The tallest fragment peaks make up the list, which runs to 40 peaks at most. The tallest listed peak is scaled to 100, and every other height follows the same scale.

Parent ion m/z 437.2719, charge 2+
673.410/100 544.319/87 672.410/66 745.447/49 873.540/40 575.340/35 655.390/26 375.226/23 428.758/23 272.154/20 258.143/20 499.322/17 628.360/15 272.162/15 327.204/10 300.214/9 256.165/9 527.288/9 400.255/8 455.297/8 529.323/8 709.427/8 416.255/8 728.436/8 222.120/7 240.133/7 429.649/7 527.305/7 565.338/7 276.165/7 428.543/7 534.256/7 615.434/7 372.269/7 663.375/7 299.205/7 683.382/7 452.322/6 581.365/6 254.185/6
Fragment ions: 375.226 is y3 +VEK, 575.340 is y5 +TV, 745.447 is y7 +AV, 299.205 is b3 +KAV, 400.255 is b4 +T, 499.322 is b5 +V, 258.143 is y2-H2O, 581.365 is b6-NH3, 709.427 is b7-H2O, 428.758 is p-NH3++, 873.540 is p, 272.162 is internal AVT
Interpretation: KAVTVVEK (highly likely, 90%)
Calculated monoisotopic mass: 872.5331 Da
Error: -4.4 ppm
Share of listed intensity explained: 34%
Bond coverage: 4 of 7
Species: Flavobacterium johnsoniae
Observed mass: 872.529 Da
Stretches of unproven order: A2-V3, V6-K8

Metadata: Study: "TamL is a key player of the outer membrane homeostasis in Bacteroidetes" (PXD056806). Material from Flavobacterium johnsoniae was analysed. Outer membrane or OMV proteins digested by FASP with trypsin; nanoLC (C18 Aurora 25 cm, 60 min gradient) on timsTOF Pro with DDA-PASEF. Sample details: medium: CYE medium. Proteolysis was carried out with trypsin. Mass spectrometer used: timsTOF Pro.